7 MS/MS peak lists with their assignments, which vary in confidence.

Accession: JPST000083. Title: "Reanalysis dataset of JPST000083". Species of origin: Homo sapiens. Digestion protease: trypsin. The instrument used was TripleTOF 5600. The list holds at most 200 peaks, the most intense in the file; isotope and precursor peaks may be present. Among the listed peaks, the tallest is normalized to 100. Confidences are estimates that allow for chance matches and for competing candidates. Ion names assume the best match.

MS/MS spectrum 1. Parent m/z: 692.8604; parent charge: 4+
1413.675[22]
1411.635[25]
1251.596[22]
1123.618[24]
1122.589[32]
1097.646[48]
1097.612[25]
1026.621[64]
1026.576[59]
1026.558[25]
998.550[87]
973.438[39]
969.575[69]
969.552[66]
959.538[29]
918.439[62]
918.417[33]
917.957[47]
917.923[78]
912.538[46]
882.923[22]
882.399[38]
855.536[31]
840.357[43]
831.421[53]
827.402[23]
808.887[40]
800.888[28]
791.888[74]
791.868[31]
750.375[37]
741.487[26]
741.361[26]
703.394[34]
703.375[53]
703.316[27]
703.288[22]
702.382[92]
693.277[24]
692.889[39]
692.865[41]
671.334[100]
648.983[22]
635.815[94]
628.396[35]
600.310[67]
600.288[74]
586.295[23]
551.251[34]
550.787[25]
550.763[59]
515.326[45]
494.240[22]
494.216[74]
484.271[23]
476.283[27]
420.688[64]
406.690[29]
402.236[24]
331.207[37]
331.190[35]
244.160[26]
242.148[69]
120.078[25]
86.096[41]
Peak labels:
402.24 → y4
515.33 → y5 +L
628.40 → y6 +I
741.49 → y7 +L
855.54 → y9 +GG
912.54 → y10 +G
969.58 → y11 +G
1026.58 → y12 +G
1097.65 → y13 +A
703.29 → b7
840.36 → b8 +H
420.69 → b8^2
494.22 → b9^2 +F
550.76 → b10^2 +L
600.29 → b11^2 +V
635.82 → b12^2 +A
671.33 → b13^2 +A
750.38 → b15^2 +TG
800.89 → b16^2 +T
476.28 → y11-H2O^2
741.36 → b15-H2O^2
791.89 → b16-H2O^2
827.40 → b17-H2O^2
692.87 → p^4
86.10 → Imm-L/I
120.08 → Imm-F
Rank 1: RGEESSGHFLVAATGTAAGGGGGLILASPK [99%]
Theoretical neutral mass: 2767.4253 Da
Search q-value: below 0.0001
Observed mass: 2767.412 Da
Order not shown by the fragments: R1-G7, T14-G15, A27-K30

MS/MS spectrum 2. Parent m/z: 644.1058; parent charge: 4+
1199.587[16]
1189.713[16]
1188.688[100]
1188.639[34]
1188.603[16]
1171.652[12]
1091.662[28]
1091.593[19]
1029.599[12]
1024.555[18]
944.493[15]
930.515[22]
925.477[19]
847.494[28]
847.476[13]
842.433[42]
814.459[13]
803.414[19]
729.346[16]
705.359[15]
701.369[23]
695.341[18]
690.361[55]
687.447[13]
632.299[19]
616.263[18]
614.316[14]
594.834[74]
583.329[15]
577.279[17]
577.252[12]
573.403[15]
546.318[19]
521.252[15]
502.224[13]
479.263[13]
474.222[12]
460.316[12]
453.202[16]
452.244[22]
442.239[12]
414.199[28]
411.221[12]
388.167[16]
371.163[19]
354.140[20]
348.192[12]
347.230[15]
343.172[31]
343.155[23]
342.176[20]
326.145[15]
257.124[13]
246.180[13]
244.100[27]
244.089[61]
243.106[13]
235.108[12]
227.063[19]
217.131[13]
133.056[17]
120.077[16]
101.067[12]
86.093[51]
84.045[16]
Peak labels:
246.18 → y2 +VK
347.23 → y3 +T
460.32 → y4 +L
573.40 → y5 +L
687.45 → y6 +N
847.48 → y7 +C[Carbamidomethyl]
1091.59 → y9 +PF
1188.64 → y10 +P
594.83 → y10^2
583.33 → y20^4
244.09 → b2 +DQ
343.16 → b3 +V
414.20 → b4 +A
577.25 → b5 +Y
803.41 → b7 +LI
227.06 → b2-NH3
342.18 → int(QNV)
348.19 → int(AYL)
388.17 → int(C[Carbamidomethyl]NL)
84.05 → Imm-Q-NH3
Rank 1: DQVAYLIQQNVIPPFC[Carbamidomethyl]NLLTVK [99%]
Theoretical neutral mass: 2572.3723 Da
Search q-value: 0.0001
Observed mass: 2572.394 Da
Order not shown by the fragments: D1-Q2, Q8-I12, P14-F15, V21-K22

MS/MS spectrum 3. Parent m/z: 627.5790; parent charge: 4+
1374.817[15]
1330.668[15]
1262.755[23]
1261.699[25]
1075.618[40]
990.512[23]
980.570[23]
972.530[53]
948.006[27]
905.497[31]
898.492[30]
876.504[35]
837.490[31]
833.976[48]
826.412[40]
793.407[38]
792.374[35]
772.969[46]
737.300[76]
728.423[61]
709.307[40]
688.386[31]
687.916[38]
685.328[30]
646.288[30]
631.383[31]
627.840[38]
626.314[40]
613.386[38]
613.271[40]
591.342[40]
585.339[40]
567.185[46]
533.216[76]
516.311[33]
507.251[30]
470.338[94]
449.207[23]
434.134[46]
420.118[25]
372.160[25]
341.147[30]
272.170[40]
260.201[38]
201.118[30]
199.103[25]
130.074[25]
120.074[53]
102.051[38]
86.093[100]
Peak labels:
260.20 → y2 +LK
470.34 → y4 +PL
1374.82 → y12
687.92 → y12^2
772.97 → y14^2 +GI
837.49 → y15^2 +E
567.19 → b5
737.30 → b7 +LG
516.31 → y9-H2O^2
709.31 → a7
Rank 1: FC[Carbamidomethyl]SGDLGPEGILPDTHLLDPLLK [90%]
Theoretical neutral mass: 2506.2778 Da
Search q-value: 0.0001
Observed mass: 2506.287 Da
Order not shown by the fragments: F1-D5, L6-G7, G10-I11, L12-D19, P20-L21, L22-K23

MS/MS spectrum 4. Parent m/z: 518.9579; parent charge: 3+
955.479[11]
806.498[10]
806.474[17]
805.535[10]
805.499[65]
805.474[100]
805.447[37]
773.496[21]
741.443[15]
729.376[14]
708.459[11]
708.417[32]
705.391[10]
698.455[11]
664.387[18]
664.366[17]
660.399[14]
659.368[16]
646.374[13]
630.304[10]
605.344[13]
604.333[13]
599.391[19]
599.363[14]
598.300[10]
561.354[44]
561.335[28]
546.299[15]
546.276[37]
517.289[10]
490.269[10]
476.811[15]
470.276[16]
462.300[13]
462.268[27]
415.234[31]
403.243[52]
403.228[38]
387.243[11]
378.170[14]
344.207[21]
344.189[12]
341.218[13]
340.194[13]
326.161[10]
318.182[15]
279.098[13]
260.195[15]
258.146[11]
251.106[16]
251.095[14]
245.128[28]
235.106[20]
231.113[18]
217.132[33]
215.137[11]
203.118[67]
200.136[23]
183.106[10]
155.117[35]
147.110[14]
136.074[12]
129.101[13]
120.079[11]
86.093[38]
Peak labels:
147.11 → y1 +K
260.20 → y2 +L
129.10 → b2^2 +KK
200.14 → b4^2 +AA
599.39 → b6 +TV
698.46 → b7 +V
341.22 → b7-NH3^2
86.09 → Imm-L/I
Rank 1: KKAATVVSEEDHLK [70%]; alternatively another sequence or form [30%]
Observed mass: 1553.852 Da

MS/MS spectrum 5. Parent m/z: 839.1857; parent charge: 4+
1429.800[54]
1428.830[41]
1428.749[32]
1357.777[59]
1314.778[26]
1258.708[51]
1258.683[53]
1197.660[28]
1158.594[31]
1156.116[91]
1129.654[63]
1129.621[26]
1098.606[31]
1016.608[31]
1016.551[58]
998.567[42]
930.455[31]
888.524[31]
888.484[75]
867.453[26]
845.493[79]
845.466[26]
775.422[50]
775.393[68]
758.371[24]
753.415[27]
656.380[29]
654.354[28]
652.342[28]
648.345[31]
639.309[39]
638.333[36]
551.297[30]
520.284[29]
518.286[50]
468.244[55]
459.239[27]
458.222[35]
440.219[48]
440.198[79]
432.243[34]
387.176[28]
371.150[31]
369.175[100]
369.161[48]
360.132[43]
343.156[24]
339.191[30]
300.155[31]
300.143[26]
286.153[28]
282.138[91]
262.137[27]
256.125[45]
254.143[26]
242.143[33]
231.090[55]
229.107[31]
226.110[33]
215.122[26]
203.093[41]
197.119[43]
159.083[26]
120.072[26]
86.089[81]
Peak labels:
518.29 → y4
775.39 → y6 +QE
888.48 → y7 +I
1016.55 → y8 +Q
1129.62 → y9 +I
1258.68 → y10 +E
1428.75 → y12 +AV
300.16 → b3 +[Acetyl]-ASV
458.22 → b5 +SA
930.46 → b9
286.15 → y2-H2O
758.37 → y6-NH3
369.18 → b4-H2O
440.22 → b5-H2O
654.35 → b7-H2O
Rank 1: [Acetyl]-ASVSALTEELDSITSELHAVEIQIQELTER [90%]
Theoretical neutral mass: 3352.6886 Da
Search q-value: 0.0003
Observed mass: 3352.714 Da
Order not shown by the fragments: A1-V3, S4-A5, L6-E9, L10-H18, A19-V20, Q25-E26, L27-R30

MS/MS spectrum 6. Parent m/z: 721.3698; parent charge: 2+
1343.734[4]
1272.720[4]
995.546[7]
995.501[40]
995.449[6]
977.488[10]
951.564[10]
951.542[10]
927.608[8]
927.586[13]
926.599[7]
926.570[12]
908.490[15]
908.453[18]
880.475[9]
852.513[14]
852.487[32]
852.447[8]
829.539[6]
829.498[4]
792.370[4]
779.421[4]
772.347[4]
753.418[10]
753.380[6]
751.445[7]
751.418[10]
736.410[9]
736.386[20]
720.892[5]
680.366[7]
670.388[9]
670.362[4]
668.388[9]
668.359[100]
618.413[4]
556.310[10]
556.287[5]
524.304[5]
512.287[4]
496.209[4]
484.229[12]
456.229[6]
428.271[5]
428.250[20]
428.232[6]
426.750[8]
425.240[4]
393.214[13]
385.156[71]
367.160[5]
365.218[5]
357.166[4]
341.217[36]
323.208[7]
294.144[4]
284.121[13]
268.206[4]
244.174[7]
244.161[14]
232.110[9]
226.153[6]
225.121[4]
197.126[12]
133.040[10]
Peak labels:
244.16 → y2 +PK
341.22 → y3 +P
428.25 → y4 +S
670.39 → y6 +NK
772.35 → b7
226.15 → y2-H2O
323.21 → y3-H2O
Rank 1: SGFSQHQNKSPPK [90%]
Theoretical neutral mass: 1440.7110 Da
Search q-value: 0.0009
Observed mass: 1440.725 Da
Order not shown by the fragments: S1-Q7, N8-K9, P12-K13

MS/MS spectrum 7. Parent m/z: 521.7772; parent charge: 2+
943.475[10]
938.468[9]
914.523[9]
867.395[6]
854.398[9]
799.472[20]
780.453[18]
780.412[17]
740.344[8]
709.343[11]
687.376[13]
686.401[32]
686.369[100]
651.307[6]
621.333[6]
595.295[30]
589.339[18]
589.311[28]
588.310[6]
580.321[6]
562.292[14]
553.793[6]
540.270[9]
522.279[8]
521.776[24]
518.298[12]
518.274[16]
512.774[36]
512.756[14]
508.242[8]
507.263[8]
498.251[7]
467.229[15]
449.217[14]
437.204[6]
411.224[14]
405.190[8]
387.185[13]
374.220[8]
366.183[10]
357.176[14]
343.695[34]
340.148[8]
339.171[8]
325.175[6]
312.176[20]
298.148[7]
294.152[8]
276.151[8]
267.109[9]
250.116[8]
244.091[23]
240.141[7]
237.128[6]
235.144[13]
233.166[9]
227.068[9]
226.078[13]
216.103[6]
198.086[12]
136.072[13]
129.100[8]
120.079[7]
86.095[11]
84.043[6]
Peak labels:
276.15 → y2 +EK
405.19 → y3 +E
518.27 → y4 +L
589.31 → y5 +A
686.37 → y6 +P
343.70 → y6^2
799.47 → y7 +L
244.09 → b2 +QD
357.18 → b3 +L
129.10 → y1-H2O
387.19 → y3-H2O
226.08 → b2-H2O
227.07 → b2-NH3
339.17 → b3-H2O
340.15 → b3-NH3
437.20 → b4-NH3
507.26 → b5-H2O
508.24 → b5-NH3
621.33 → b6-NH3
512.77 → p-H2O^2
411.22 → int(PALE)
84.04 → Imm-E-H2O
86.10 → Imm-L/I
687.38 → y6 M+1
Rank 1: QDLPALEEK [75%]; alternatively another sequence or form [25%]
Observed mass: 1041.540 Da